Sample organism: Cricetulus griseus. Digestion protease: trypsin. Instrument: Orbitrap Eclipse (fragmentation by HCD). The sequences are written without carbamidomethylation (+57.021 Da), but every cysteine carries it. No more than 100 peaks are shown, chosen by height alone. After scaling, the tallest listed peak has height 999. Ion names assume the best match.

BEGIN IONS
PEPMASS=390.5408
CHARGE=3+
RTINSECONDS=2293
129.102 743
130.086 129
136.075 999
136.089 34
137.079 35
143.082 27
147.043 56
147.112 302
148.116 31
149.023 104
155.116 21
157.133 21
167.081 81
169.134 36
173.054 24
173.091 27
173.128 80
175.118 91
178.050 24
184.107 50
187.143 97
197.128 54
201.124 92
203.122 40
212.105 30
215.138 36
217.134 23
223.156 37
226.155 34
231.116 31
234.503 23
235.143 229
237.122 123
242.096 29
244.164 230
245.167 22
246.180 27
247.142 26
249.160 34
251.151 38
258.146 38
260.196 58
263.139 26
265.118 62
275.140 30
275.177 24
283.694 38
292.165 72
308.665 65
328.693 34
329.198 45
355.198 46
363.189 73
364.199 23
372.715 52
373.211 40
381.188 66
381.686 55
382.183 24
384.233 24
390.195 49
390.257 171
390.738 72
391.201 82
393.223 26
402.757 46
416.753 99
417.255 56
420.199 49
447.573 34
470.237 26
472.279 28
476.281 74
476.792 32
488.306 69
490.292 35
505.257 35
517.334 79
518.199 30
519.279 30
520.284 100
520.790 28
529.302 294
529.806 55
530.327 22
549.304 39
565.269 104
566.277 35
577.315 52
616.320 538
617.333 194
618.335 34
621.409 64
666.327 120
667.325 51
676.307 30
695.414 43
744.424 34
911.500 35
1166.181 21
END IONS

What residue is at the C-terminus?
Arginine, symbol R.

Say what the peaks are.
175.118 is y1 +R | 420.199 is y3 +MN | 519.279 is y4 +V | 616.320 is y5 +P | 308.665 is y5²⁺ | 744.424 is y6 +K | 372.715 is y6²⁺ | 263.139 is b2 +YV | 364.199 is y6-NH3²⁺ | 235.143 is a2 | 136.075 is imm. Y | 137.079 is imm. Y 13C

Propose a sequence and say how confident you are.
YVYKPVMNR
Match probability: 99%
Probable co-eluting peptide: LNRPLTLSEK, charge 3, m/z 390.90; its peaks: 147.112 is y1 | 363.189 is y3 | 384.233 is b3 | 577.315 is y5 | 695.414 is b6